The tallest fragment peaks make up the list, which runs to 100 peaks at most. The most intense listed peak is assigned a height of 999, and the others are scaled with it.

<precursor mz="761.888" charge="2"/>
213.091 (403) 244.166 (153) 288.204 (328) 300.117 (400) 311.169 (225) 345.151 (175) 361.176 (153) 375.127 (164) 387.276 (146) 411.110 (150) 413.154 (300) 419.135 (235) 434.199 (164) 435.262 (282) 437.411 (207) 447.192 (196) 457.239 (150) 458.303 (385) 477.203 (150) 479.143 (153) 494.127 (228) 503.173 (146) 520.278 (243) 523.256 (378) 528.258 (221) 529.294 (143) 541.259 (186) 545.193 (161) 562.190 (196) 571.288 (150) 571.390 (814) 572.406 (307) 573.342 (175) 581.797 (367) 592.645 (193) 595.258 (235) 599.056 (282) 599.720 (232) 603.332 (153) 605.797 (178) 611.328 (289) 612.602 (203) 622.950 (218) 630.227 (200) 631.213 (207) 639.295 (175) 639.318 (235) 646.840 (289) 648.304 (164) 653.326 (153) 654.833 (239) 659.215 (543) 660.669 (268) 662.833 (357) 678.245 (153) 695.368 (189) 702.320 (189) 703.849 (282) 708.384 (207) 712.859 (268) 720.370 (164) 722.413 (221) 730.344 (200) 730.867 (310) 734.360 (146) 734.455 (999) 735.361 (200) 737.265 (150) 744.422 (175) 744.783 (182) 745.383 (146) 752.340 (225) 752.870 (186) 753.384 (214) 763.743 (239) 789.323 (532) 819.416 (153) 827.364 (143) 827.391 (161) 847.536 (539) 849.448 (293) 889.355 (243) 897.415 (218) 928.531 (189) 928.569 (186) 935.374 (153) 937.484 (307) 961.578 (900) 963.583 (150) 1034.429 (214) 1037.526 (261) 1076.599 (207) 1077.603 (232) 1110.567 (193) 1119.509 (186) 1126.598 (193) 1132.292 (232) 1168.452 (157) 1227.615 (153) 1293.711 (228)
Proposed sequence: [+42.0106]-TSSEDNLYLAVLR
ID confidence: probable
Next best: none in contention
Calculated monoisotopic mass: 1521.7675 Da; Backbone bonds with an ion: 10 of 12; Source protein: Isoform 4 of Plectin (PLEC, Q15149-4)
Labelled peaks:
ion	m/z
b2-H2O	213.091
y2	288.204
b3-H2O	300.117
y3	387.276
y4	458.303
b5	562.190
y5	571.390
y10(2+)	603.332
y11(2+)	646.840
b6-NH3	659.215
y6	734.455
precursor-NH3(2+)	753.384
b7	789.323
y7	847.536
b8-NH3	935.374
y8	961.578
y9	1076.599
y9+i	1077.603

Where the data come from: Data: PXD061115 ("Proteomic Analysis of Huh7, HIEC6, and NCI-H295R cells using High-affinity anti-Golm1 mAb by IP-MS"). The sample was sourced from Homo sapiens. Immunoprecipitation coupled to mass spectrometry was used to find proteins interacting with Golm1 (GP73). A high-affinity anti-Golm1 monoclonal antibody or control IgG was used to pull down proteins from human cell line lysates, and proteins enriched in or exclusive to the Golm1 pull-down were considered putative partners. Recorded for this sample: strain: HIEC-6; treatment: control IgG pull-down; extract: immunoprecipitation. The protease here was trypsin. Data acquired on Bruker Daltonics timsTOF series.